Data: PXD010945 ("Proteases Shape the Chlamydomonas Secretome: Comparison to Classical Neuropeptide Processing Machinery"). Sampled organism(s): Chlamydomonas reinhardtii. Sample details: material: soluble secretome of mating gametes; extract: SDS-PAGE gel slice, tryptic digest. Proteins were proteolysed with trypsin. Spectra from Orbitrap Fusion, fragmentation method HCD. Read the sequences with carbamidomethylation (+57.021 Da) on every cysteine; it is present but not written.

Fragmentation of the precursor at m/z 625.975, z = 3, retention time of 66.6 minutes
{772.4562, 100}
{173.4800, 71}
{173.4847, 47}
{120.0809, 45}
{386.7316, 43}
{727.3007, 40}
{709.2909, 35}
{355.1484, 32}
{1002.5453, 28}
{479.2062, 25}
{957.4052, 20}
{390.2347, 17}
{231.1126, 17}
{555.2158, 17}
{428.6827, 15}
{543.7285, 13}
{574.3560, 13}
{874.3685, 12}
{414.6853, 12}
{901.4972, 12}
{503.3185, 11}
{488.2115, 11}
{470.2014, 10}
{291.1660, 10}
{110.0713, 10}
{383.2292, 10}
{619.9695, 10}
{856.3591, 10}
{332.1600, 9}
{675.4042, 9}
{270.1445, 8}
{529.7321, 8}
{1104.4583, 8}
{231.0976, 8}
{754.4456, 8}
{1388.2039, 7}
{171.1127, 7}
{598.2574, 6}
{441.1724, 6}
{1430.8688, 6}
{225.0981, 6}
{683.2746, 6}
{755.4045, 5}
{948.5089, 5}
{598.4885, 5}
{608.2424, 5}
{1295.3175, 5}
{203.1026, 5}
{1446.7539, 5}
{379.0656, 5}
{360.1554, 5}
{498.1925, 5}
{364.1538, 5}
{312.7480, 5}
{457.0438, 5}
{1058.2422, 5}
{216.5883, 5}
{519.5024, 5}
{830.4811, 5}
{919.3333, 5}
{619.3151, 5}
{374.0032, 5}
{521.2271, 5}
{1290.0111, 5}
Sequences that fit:
  HSTDGGATFTEPTAIVSGK (very strong, 99%)
Mods: none | Backbone bonds with an ion: 13 of 18 | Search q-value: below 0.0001 | Order taken from the database: H1-S2, T3-D4, A7-T8, S17-K19
Fragment assignments:
imm. H 110.07
imm. F 120.08
TE-CO internal 203.10
b2 225.10
TE internal 231.10
PTA internal 270.14
y3 291.17
b8-H2O++ 355.15
b8++ 364.15
PTAI internal 383.23
y8++ 386.73
y4 390.23
b9-H2O++ 428.68
b4 441.17
a5 470.20
b10-H2O++ 479.21
b10++ 488.21
b5 498.19
y5 503.32
b11-H2O++ 543.73
b6 555.22
y6 574.36
b7-H2O 608.24
precursor-H2O+++ 619.97
y7 675.40
b8-H2O 709.29
b8 727.30
y8-H2O 754.45
y8 772.46
b9-H2O 856.36
b9 874.37
y9 901.50
b10-H2O 957.41
y10 1002.55
b11 1104.46